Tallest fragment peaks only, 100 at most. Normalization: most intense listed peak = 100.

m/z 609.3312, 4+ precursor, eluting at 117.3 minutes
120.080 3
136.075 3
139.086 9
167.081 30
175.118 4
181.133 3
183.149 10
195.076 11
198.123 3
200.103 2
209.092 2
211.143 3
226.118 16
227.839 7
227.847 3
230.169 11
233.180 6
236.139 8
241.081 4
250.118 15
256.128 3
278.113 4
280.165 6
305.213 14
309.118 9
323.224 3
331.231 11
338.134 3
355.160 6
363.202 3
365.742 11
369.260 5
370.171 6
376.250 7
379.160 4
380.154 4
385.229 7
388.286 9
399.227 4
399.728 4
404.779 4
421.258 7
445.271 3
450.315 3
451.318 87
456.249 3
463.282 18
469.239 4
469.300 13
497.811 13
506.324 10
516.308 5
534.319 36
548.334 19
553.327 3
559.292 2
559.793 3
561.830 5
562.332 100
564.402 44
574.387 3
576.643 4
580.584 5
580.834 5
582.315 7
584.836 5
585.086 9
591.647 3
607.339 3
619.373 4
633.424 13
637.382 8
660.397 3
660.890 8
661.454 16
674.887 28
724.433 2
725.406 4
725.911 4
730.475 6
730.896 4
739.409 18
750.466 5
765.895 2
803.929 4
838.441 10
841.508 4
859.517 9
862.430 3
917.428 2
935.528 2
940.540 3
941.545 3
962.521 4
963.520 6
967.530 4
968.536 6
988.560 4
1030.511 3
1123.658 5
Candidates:
- (tmtpro)-K(tmtpro)AEGEPQEES(ph)PLK(tmtpro) | 99%
Share of listed intensity explained: 52%
Protein: Bcl-2-associated transcription factor 1 (BCLAF1, Q9NYF8)
Taxon: Homo sapiens
Precursor neutral mass: 2433.296 Da
Peak annotations: b5^2+ 562.33; y1 451.32; y2 564.40; b7^2+ 674.89; b8^2+ 739.41; y3 661.45; int(PQ) 226.12; tag ion 305.21; b4^2+ 497.81; b3^2+ 469.30; y4-H3PO4^2+ 365.74; y3^2+ 331.23; int(PL-CO) 183.15; b10-H3PO4^2+ 838.44; prec-H3PO4^4+ isotope 585.09; y5-H3PO4 859.52; y4-H3PO4 730.48; int(EPQ) 355.16; b5 1123.66; prec-H3PO4^4+ 584.84; b1^2+ 369.26; y6-H3PO4 988.56; b8-NH3^2+ 730.90; b9^2+ 803.93; b2^2+ 404.78; y8-H3PO4^2+ 607.34; int(PL) 211.14; int(PQ-CO) 198.12; b5-H2O^2+ 553.33

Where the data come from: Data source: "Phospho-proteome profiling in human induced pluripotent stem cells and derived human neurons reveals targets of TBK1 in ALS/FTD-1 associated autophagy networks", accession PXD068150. The sample originates from Homo sapiens. Sample details: method: TMTpro 18-plex, Orbitrap HCD MS2. Digestion enzyme: trypsin. Fragmentation = HCD.